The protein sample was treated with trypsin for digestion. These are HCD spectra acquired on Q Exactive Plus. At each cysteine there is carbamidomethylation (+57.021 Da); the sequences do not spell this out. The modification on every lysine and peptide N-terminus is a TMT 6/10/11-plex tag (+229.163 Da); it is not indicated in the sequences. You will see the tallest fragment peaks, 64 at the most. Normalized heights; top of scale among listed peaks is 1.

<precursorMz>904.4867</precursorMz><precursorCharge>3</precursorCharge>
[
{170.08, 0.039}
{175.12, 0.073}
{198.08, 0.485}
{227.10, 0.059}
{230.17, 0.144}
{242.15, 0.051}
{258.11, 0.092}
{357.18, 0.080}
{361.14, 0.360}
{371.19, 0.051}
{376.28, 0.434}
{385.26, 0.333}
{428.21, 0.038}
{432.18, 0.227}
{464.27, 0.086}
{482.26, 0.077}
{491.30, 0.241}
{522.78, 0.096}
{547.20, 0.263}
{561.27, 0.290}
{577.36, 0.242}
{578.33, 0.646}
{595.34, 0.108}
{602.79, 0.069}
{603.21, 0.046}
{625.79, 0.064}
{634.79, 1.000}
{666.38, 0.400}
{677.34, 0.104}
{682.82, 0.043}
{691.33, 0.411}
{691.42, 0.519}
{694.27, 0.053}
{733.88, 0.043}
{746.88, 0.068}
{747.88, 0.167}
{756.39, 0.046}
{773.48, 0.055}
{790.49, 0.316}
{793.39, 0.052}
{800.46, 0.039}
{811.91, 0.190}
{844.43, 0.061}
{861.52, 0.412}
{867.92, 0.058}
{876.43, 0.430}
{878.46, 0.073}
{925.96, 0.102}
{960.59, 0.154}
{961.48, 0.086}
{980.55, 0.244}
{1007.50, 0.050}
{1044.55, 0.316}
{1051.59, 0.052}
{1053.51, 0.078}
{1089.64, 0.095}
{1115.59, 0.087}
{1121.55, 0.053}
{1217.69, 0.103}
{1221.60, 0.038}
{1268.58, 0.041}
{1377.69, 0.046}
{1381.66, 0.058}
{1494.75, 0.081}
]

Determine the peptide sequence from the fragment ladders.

A precursor at m/z 904.4867 with charge 3+ means a neutral mass of 2710.438 Da.

y-ion series, C-terminus onward, starting at 19.018 (water plus a proton):
y1 376.28: +357.26 = K(+229.16)
y2 491.30: +115.02 = D
y3 578.33: +87.03 = S
y4 691.42: +113.09 = L/I
y5 790.49: +99.07 = V
y6 861.52: +71.03 = A
y7 960.59: +99.07 = V
y8 1089.64: +129.05 = E
y9 1217.69: +128.05 = Q
The gap from the last y ion to the whole peptide (MH+) is 1493.76, which corresponds to an open gap

The b-ion series, read from the N-terminus, with a start of 1.007 (one proton):
b2 482.26: +481.25 = a mass that would fit D + H, after taking off the terminal +229.16
b3 595.34: +113.08 = L/I
b4 666.38: +71.04 = A
b6 878.46: +212.08 = a mass that would fit D + P
b7 1007.50: +129.04 = E
b8 1121.55: +114.05 = N
b9 1268.58: +147.03 = M(+15.99)
b10 1381.66: +113.08 = L/I
b11 1494.75: +113.09 = L/I

These steps get as far as [481.25 Da]LA[212.08 Da]ENM(ox)LLQEVAVLSDK, leaving the gaps open. Each L may be isoleucine.

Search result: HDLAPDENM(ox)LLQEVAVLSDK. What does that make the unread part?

(tmt)-HD accounts for the 481.25 gap (calc. 481.249).
PD accounts for the 212.08 gap (calc. 212.080).
Whole peptide: calculated 2710.425 Da, measured 2710.438.

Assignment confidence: 0.99
Labelled peaks: 230.17 cleaved tag, 242.15 int LQ, 258.11 int QE, 357.18 int QEV, 371.19 int LQE, 376.28 y1, 428.21 int QEVA, 482.26 b2, 491.30 y2, 561.27 b8++, 578.33 y3, 595.34 b3, 603.21 int PDENM(ox), 625.79 b9-H2O++, 634.79 b9++, 666.38 b4, 682.82 b10-NH3++, 691.33 b10++, 691.42 y4, 747.88 b11++, 790.49 y5, 811.91 b12++, 861.52 y6, 867.92 b13-NH3++, 876.43 b13++, 878.46 b6, 925.96 b14++, 960.59 y7, 961.48 b15++, 1007.50 b7, 1089.64 y8, 1115.59 y18++, 1121.55 b8, 1217.69 y9, 1268.58 b9, 1381.66 b10, 1494.75 b11